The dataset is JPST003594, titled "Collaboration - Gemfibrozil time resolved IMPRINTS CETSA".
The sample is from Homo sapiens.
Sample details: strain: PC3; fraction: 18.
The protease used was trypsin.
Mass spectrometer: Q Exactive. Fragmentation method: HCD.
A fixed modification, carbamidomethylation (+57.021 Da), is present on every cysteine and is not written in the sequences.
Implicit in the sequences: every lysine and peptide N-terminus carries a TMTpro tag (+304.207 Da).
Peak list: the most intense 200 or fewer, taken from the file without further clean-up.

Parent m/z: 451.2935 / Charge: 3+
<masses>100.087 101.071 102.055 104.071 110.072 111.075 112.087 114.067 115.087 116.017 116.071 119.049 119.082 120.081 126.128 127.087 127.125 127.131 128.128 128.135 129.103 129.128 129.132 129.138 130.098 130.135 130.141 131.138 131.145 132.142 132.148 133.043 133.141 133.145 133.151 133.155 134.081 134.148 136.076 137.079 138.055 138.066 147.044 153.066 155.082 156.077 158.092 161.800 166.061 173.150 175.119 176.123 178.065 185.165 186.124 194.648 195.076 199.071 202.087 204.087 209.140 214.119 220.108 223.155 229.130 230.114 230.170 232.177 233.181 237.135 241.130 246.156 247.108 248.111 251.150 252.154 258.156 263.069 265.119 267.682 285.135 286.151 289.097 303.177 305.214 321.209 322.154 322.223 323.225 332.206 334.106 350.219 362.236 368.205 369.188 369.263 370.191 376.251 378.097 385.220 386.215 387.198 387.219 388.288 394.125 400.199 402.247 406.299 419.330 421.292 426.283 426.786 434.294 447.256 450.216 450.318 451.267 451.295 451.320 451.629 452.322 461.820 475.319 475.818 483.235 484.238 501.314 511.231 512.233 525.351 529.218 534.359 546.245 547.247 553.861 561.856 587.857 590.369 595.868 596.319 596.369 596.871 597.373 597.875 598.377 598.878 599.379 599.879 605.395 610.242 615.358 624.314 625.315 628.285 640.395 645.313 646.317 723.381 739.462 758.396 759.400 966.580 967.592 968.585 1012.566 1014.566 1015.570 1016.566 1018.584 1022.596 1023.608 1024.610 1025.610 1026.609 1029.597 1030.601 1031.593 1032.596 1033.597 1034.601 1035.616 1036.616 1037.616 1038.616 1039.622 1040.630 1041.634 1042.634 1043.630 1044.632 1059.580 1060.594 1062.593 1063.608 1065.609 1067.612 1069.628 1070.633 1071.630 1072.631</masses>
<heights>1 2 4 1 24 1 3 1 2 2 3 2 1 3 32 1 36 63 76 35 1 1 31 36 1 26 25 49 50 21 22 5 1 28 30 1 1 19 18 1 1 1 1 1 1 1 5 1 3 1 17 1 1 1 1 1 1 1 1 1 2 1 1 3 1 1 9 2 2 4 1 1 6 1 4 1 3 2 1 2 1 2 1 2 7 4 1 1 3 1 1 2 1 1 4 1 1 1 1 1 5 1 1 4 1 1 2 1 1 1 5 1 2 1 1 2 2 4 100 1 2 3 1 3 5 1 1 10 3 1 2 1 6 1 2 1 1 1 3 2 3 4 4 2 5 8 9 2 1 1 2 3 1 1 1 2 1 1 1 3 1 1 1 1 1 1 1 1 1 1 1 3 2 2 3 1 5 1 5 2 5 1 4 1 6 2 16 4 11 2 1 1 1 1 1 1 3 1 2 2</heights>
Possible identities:
1. KNVVGAR, 0.90
Mods: only the fixed ones
Elemental formula: C47[13C]14H108N14[15N]4O15
Calculated monoisotopic mass: 1350.8593 Da
Share of listed intensity explained: 57%
Bond coverage: 6 of 6
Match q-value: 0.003
Cleavage: one end was not made by the enzyme
Order not shown by the fragments: none
Fragment matches: 175.119 is y_1+ | 246.156 is y_2+ | 303.177 is y_3+ | 402.247 is y_4+ | 501.314 is y_5+ | 615.358 is y_6+ | 369.263 is b_1++ | 426.283 is b_2++ | 475.818 is b_3++ | 525.351 is b_4++ | 553.861 is b_5++ | 158.092 is y_1-NH3+ | 229.130 is y_2-NH3+ | 286.151 is y_3-NH3+ | 385.220 is y_4-NH3+ | 451.295 is precursor+++ | 112.087 is imm R-NH3 | 305.214 is cleaved tag | 126.128 is reporter ion | 127.125 is reporter ion | 127.131 is reporter ion | 128.128 is reporter ion | 128.135 is reporter ion | 129.128 is reporter ion | 129.132 is reporter ion | 129.138 is reporter ion | 130.135 is reporter ion | 130.141 is reporter ion | 131.138 is reporter ion | 131.145 is reporter ion | 132.142 is reporter ion | 132.148 is reporter ion | 133.141 is reporter ion | 133.145 is reporter ion | 133.151 is reporter ion | 133.155 is reporter ion | 134.148 is reporter ion | 176.123 is y_1+ M+1 | 426.786 is b_2++ M+1 | 451.629 is precursor+++ M+1